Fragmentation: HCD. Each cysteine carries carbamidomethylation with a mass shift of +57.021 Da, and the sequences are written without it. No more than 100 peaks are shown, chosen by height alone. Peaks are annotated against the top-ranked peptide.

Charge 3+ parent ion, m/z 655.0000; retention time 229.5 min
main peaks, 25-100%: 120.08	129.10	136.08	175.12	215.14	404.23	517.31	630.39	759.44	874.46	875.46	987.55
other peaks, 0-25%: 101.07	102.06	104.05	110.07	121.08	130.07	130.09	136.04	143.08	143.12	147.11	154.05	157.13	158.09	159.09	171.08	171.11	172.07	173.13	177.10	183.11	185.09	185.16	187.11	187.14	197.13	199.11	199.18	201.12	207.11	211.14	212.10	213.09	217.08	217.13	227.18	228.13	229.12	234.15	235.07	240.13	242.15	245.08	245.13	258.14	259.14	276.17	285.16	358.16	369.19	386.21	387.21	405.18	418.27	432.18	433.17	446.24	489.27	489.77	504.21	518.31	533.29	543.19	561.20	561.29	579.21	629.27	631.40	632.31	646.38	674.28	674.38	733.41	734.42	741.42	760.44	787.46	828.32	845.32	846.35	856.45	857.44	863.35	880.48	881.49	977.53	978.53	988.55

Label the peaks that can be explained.
101.07 = Q immonium; 102.06 = E immonium; 104.05 = M immonium; 158.09 = y_1-NH3; 171.08 = b_2-CH4SO; 175.12 = y_1; 235.07 = b_2; 259.14 = y_2-NH3; 276.17 = y_2; 285.16 = int ING; 358.16 = int LDE; 386.21 = y_3-H2O; 404.23 = y_3; 517.31 = y_4; 518.31 = y_4 isotope; 561.20 = b_6-H2O; 579.21 = b_6; 630.39 = y_5; 631.40 = y_5 isotope; 674.28 = b_7-H2O; 741.42 = y_6-H2O; 759.44 = y_6; 760.44 = y_6 isotope; 856.45 = y_7-H2O; 874.46 = y_7; 875.46 = y_7 isotope; 987.55 = y_8; 988.55 = y_8 isotope

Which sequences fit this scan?
SM[Oxidation]GEGTINGLLDELLQTR
Match confidence: 99%